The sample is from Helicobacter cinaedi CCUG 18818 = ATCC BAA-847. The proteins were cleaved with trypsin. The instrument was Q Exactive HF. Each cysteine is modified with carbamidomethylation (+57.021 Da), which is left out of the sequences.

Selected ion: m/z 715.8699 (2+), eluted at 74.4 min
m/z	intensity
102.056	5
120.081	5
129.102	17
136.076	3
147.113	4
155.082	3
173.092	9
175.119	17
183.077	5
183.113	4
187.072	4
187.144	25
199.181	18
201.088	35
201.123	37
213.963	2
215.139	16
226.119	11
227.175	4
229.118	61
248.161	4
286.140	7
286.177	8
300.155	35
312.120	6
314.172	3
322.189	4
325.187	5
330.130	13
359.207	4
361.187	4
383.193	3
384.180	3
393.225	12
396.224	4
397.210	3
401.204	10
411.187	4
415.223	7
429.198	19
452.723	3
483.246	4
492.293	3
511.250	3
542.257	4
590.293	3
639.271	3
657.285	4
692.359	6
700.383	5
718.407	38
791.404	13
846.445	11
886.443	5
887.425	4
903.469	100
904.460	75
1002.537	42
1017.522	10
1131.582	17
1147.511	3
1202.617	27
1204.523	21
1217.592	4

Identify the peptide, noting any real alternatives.
VEAEVGEPQVAFR (confidence 99%)

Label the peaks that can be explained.
  102.06 immonium E
  120.08 immonium F
  173.09 internal-EA-CO
  175.12 y1
  183.08 internal-EA-H2O
  187.07 internal-GE
  201.09 internal-EA
  201.12 a2
  226.12 internal-PQ
  229.12 b2
  286.14 internal-EVG
  300.16 b3
  312.12 internal-EAE-H2O
  322.19 y2
  325.19 internal-PQV
  330.13 internal-EAE
  359.21 y6++
  383.19 internal-VGEP
  393.23 y3
  396.22 internal-PQVA
  401.20 a4
  411.19 b4-H2O
  429.20 b4
  492.29 y4
  700.38 y6-NH3
  846.45 y7
  886.44 y8-NH3
  903.47 y8
  1002.54 y9
  1131.58 y10
  1202.62 y11

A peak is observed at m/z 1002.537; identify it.
Peak at m/z 1002.537, assigned y9: the last 9 residues (VGEPQVAFR), charge 1+.

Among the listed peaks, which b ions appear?
b2, b3 and b4.

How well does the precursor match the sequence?
Calculated m/z 715.8673 implies an error of +3.6 ppm.

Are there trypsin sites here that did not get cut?
None present.